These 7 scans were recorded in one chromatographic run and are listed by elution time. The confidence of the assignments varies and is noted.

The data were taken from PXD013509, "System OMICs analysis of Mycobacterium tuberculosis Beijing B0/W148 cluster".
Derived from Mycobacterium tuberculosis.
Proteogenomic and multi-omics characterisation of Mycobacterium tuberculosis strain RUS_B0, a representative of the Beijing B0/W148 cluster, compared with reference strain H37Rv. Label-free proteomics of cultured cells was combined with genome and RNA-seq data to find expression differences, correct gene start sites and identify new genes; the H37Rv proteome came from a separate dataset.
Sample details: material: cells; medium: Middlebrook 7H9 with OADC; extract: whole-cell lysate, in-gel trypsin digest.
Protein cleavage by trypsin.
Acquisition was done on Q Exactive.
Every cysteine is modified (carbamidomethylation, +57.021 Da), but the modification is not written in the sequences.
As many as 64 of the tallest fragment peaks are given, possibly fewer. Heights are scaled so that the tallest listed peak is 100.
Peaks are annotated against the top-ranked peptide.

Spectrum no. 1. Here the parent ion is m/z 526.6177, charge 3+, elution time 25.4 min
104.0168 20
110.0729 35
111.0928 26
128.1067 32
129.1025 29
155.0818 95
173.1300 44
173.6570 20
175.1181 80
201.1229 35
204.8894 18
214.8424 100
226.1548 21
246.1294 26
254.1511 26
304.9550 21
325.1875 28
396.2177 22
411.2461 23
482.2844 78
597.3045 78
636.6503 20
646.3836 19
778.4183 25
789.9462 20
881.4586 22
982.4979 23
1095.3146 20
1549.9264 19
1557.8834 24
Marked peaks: 175.12 [y1], 411.25 [y3], 482.28 [y4], 597.30 [y5], 881.46 [y8], 982.50 [y9], 201.12 [b2], 173.13 [a2], 254.15 [int PGV], 325.19 [int PGVA], 110.07 [imm H]
Assignment: VTPGVAATGNLDAVHR
How sure: 0.90
Precursor mass error: -0.6 ppm
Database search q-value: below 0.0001

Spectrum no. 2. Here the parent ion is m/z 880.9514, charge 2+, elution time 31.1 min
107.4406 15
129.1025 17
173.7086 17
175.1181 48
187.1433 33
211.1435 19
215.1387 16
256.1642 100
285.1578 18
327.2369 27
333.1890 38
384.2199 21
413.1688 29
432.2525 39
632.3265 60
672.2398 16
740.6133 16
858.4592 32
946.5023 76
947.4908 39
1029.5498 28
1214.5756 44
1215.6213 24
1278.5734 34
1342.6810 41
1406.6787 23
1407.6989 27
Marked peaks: 175.12 [y1], 333.19 [y3], 432.25 [y4], 632.33 [y6], 946.50 [y10], 1406.68 [y15], 256.16 [b3], 129.10 [a2]
Assignment: VGVVGAGQM[Oxidation]GSGIAEVSAR
How sure: 0.90
Precursor mass error: -0.2 ppm
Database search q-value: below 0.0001

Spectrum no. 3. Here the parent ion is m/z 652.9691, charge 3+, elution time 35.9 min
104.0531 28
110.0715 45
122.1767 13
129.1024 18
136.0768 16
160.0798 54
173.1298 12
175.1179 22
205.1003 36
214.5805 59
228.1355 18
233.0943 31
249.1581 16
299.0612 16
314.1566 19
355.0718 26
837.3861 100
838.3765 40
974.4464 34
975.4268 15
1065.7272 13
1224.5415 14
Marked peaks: 175.12 [y1], 837.39 [y7], 974.45 [y8], 1224.54 [y10], 233.09 [b2], 205.10 [a2], 104.05 [imm M], 110.07 [imm H], 136.08 [imm Y]
Assignment: MTVQSSVSYHPYEMAAR
How sure: 0.90
Precursor mass error: -0.8 ppm
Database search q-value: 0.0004

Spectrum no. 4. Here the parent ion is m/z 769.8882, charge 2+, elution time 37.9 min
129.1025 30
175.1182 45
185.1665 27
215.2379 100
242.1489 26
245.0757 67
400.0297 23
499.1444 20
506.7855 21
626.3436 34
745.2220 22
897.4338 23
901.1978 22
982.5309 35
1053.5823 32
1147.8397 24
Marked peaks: 175.12 [y1], 626.34 [y4], 982.53 [y7], 245.08 [b2]
Assignment: DELQAQIDKWHR
How sure: 0.90
Precursor mass error: -1.2 ppm
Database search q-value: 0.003

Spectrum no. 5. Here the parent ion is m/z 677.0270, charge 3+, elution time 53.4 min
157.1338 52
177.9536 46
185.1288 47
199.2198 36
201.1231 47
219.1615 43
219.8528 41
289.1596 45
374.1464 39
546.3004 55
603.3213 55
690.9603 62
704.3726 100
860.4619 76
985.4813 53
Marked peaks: 289.16 [y3], 546.30 [y6], 603.32 [y7], 704.37 [y8], 860.46 [y10], 985.48 [b9], 157.13 [int LA-CO], 185.13 [int LA], 201.12 [int VT]
Assignment: KLASENNIDLAGVTGTGVGGR
How sure: 0.90
Precursor mass error: -0.4 ppm
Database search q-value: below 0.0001

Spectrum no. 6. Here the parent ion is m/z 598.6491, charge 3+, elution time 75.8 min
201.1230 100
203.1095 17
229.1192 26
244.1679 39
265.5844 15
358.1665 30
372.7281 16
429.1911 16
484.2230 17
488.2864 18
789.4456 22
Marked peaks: 244.17 [y2], 488.29 [y4], 789.45 [y7], 229.12 [b2], 358.17 [b3], 429.19 [b4], 201.12 [a2]
Assignment: DLEALAGTAYTTVMLPK
How sure: 0.90
Precursor mass error: -1.5 ppm
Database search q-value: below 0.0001

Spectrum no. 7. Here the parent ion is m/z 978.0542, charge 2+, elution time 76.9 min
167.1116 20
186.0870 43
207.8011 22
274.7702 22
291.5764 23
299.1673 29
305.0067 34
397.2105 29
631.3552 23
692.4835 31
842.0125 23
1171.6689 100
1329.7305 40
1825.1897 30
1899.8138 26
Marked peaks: 1171.67 [y11], 1329.73 [y13], 186.09 [b2], 299.17 [b3]
Assignment: ANLLTLSAPEMTVLVGGLR
How sure: 0.60